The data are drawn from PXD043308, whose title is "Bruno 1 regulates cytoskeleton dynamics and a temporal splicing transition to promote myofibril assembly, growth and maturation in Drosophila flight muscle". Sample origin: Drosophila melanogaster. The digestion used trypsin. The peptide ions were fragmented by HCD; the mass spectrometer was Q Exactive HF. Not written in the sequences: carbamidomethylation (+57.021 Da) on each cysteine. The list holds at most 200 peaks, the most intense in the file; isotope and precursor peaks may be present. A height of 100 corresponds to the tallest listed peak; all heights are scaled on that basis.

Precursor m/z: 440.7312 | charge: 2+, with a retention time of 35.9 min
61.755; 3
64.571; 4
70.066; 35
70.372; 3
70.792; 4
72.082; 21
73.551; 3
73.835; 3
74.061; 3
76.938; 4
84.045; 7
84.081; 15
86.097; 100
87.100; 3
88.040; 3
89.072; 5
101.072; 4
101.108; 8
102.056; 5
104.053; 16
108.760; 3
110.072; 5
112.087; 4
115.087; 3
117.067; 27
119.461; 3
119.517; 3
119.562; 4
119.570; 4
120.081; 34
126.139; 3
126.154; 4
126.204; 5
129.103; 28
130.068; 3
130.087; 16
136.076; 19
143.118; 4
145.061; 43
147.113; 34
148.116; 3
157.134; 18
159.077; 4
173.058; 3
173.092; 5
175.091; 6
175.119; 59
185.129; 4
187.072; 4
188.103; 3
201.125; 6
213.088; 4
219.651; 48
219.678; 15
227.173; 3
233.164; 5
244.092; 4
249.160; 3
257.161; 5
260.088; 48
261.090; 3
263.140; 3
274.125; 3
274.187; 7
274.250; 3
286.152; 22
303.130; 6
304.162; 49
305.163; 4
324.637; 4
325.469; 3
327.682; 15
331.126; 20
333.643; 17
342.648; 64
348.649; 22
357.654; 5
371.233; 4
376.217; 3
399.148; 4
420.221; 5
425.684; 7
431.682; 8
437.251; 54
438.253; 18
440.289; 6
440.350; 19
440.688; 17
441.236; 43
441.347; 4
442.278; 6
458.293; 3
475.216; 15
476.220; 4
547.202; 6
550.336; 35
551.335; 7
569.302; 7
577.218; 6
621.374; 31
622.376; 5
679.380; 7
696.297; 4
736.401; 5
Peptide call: SGDAIYVR
Certainty: confident, 99%
Precursor mass error: +3.2 ppm
Matched intensity: 42%
Bonds covered: 6 of 7
Taxon: Drosophila melanogaster
Residues whose order the peaks leave open: S1-G2
Matched peaks: 72.082 -> imm V, 86.097 -> imm L/I, 87.100 -> imm L/I isotope, 88.040 -> imm D, 112.087 -> imm R-NH3, 117.067 -> a2, 136.076 -> imm Y, 145.061 -> b2, 157.134 -> internal-AI-CO, 159.077 -> internal-DA-CO, 173.058 -> internal-GD, 175.119 -> y1, 185.129 -> internal-AI, 187.072 -> internal-DA, 244.092 -> internal-GDA, 257.161 -> y2-NH3, 260.088 -> b3, 261.090 -> b3 isotope, 263.140 -> internal-YV, 274.187 -> y2, 303.130 -> a4, 331.126 -> b4, 420.221 -> y3-NH3, 437.251 -> y3, 438.253 -> y3 isotope, 550.336 -> y4, 551.335 -> y4 isotope, 621.374 -> y5, 622.376 -> y5 isotope, 736.401 -> y6